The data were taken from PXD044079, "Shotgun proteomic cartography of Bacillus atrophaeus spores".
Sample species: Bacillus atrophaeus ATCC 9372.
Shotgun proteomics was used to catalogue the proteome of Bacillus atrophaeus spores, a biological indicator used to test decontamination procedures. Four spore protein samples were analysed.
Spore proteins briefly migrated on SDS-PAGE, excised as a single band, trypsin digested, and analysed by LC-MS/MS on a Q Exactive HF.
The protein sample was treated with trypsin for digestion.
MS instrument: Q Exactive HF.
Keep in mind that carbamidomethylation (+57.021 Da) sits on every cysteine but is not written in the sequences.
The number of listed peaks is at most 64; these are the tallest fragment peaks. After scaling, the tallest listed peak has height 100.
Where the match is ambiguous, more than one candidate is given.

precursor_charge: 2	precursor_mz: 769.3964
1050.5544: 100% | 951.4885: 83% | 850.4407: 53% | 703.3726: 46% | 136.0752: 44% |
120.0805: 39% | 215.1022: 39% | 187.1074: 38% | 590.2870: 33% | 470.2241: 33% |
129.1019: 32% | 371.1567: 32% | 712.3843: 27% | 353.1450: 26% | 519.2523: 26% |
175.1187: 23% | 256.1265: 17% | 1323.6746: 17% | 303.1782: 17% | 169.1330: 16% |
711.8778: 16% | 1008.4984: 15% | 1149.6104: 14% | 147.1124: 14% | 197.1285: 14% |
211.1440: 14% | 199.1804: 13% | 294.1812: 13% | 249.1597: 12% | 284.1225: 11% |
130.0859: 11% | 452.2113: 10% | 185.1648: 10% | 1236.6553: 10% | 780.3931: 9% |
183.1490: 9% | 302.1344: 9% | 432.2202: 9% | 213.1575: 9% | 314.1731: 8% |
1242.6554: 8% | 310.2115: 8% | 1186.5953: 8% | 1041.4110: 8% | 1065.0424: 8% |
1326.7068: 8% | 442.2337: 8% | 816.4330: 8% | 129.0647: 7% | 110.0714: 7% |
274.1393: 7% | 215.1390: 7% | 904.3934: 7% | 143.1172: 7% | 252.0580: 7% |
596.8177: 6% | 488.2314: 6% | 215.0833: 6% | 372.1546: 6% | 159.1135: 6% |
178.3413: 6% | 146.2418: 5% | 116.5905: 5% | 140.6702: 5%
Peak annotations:
  120.0805 imm F
  129.0647 int(GA)
  175.1187 y1
  187.1074 a2
  215.1022 b2
  274.1393 a3
  284.1225 b3-H2O
  302.1344 b3
  303.1782 y3
  371.1567 b4-H2O
  432.2202 y4
  470.2241 b5-H2O
  488.2314 b5
  519.2523 y5
  590.2870 y6
  703.3726 y7
  711.8778 y14^2+
  712.3843 y14^2+ M+1
  850.4407 y8
  951.4885 y9
  1050.5544 y10
  1236.6553 y12
  1323.6746 y13
Putative peptide: DVSSVVTFLASEGAR, 0.99
Formula: C66H108N18O24
Calculated mass: 1536.7784 Da
Share of listed intensity explained: 60%
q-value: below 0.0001